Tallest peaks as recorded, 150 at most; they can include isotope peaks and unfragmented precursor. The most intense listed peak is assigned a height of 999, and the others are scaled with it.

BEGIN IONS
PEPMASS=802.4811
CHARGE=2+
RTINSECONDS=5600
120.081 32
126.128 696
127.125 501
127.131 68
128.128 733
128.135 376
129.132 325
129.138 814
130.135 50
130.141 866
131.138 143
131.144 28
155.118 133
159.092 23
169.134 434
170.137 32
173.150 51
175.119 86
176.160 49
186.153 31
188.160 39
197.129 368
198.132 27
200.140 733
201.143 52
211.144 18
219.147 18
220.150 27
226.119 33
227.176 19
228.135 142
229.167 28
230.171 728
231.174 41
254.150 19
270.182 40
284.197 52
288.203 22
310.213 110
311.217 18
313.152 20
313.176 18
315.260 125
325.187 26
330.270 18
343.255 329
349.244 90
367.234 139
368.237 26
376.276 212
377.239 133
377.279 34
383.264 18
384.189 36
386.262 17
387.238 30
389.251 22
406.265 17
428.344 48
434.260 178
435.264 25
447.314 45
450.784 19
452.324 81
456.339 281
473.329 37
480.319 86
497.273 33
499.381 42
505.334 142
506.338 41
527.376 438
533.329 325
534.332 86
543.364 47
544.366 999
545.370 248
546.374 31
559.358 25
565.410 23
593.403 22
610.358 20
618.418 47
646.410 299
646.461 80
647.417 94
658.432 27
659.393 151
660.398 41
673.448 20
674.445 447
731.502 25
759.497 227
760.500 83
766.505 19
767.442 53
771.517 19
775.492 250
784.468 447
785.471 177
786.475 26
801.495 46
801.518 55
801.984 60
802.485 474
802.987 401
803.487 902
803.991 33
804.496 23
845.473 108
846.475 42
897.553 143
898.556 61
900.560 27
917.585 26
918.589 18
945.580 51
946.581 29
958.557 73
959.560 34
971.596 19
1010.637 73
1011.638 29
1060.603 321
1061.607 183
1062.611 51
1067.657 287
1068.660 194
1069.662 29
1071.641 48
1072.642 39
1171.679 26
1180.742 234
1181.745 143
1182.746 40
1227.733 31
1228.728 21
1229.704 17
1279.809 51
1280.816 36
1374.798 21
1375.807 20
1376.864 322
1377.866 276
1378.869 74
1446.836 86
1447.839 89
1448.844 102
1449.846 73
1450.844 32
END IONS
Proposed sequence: (+229.16)-FGVLLWDPAK(+229.16) (99%)
Molecular formula: C73[13C]8H124N14[15N]2O17
Precursor mass error: -3.9 ppm
Cleavages seen: 9 of 9
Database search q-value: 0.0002
Protein: Peptidase S16, lon-like (Synpcc7942_0882, Q31PV7)
Precursor neutral mass: 1602.948 Da
Order not shown by the fragments: none
Interpreted peaks: 120.081 is Imm-F | 126.128 is reporter | 127.125 is reporter | 127.131 is reporter | 128.128 is reporter | 128.135 is reporter | 129.132 is reporter | 129.138 is reporter | 130.135 is reporter | 130.141 is reporter | 131.138 is reporter | 131.144 is reporter | 159.092 is Imm-W | 230.171 is tag ion | 231.174 is tag ion iso1 | 270.182 is int. GVL | 349.244 is a1 | 376.276 is y1 | 377.239 is b1 | 377.279 is y1 iso1 | 383.264 is int. GVLL | 406.265 is a2 | 434.260 is b2 | 435.264 is b2 iso1 | 447.314 is y2 | 505.334 is a3 | 506.338 is a3 iso1 | 533.329 is b3 | 534.332 is b3 iso1 | 544.366 is y3 | 545.370 is y3 iso1 | 546.374 is y3 iso2 | 618.418 is a4 | 646.410 is b4 | 647.417 is b4 iso1 | 659.393 is y4 | 660.398 is y4 iso1 | 731.502 is a5 | 759.497 is b5 | 760.500 is b5 iso1 | 802.485 is parent^2 | 802.987 is parent^2 iso1 | 845.473 is y5 | 846.475 is y5 iso1 | 917.585 is a6 | 918.589 is a6 iso1 | 945.580 is b6 | 946.581 is b6 iso1 | 958.557 is y6 | 959.560 is y6 iso1 | 1060.603 is b7 | 1061.607 is b7 iso1 | 1062.611 is b7 iso2 | 1071.641 is y7 | 1072.642 is y7 iso1 | 1227.733 is y9 | 1228.728 is y9 iso1

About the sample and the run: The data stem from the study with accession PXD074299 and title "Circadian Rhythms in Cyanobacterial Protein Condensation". Biological source: Synechococcus elongatus PCC 7942 = FACHB-805. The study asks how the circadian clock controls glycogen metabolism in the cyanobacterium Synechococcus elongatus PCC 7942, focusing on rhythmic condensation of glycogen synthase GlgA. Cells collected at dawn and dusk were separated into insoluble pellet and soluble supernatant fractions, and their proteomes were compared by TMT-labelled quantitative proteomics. Experimental condition: strain: PCC 7942; time: dusk; extract: insoluble pellet fraction. The digestion used trypsin. MS instrument: Orbitrap Fusion Lumos | fragmentation: HCD.